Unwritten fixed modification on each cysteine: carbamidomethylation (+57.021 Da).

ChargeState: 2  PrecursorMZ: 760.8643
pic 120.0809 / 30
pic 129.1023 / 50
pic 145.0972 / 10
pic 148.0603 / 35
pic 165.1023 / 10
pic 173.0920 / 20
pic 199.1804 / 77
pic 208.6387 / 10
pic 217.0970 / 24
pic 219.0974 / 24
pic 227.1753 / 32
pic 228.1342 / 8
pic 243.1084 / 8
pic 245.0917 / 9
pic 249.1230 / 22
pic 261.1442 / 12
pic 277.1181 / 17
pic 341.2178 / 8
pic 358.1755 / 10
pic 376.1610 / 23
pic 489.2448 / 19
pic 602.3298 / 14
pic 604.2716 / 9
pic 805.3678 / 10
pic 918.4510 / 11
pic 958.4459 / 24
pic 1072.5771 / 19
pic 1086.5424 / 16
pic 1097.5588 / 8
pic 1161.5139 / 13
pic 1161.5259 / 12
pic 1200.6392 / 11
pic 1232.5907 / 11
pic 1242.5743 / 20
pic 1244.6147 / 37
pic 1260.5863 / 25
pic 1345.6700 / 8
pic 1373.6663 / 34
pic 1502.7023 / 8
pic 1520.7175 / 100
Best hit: FESAKGDFEKVLE with a sodium ion in place of a proton (+21.982 Da); the site is not settled
Confidence: fairly confident, 90%
Fragment assignments: 148.0603 is y1 +E, 261.1442 is y2 +L, 958.4459 is y8, 1086.5424 is y9 +K, 1244.6147 is y11 +SA, 277.1181 is b2 +FE, 1161.5139 is b10, 1260.5863 is b11 +V, 1373.6663 is b12 +L, 1242.5743 is b11-H2O, 249.1230 is a2, 1232.5907 is a11, 1345.6700 is a12, 1520.7175 is prec, 120.0809 is imm. F

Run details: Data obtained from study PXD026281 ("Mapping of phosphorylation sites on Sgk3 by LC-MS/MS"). The sample under study is from Homo sapiens. Sample conditions: strain: HEK 293T cells (expression host); material: purified recombinant Sgk3 protein; extract: GluC digest. Cleaved with Glu-C. Spectra from Q Exactive. These are deconvoluted peaks, so an ion of higher charge, the precursor included, can appear at its 1+ m/z.